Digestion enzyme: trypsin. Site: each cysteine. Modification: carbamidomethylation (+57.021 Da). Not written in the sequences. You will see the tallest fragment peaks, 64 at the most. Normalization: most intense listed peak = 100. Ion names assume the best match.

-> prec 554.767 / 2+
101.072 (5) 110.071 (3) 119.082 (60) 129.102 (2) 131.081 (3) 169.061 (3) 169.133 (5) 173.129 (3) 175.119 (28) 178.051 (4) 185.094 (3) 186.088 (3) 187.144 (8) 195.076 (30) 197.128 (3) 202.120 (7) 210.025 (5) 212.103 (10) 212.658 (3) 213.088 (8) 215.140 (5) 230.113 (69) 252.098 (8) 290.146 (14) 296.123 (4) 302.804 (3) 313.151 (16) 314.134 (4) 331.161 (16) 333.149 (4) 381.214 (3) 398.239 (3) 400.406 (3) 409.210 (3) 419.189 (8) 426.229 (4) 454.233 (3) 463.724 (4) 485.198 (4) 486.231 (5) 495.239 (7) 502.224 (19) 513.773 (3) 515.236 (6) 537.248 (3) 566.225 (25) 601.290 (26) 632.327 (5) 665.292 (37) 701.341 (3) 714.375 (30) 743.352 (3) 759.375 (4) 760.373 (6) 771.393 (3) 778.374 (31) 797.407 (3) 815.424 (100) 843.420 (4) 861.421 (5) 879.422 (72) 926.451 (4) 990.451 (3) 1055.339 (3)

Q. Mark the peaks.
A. y(1) +R at 175.12; y(2) +D at 290.15; y(3) +E at 419.19; y(4) +M[Oxidation] at 566.23; y(5) +V at 665.29; y(5)^2 at 333.15; y(6) +L at 778.37; y(7) +T at 879.42; b(2) +TQ at 230.11; b(3) +T at 331.16; y(4)-CH4SO at 502.22; y(5)-CH4SO at 601.29; y(6)-CH4SO at 714.38; y(7)-CH4SO at 815.42; y(8)-NH3 at 990.45; y(8)-H2O^2 at 495.24; b(2)-H2O at 212.10; b(2)-NH3 at 213.09; b(3)-H2O at 313.15; b(3)-NH3 at 314.13; a(2) at 202.12; int(TL-CO) at 187.14; int(TL-H2O) at 197.13; int(TL) at 215.14; imm Q at 101.07

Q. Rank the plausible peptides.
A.
#1 TQTLVM[Oxidation]EDR | 0.99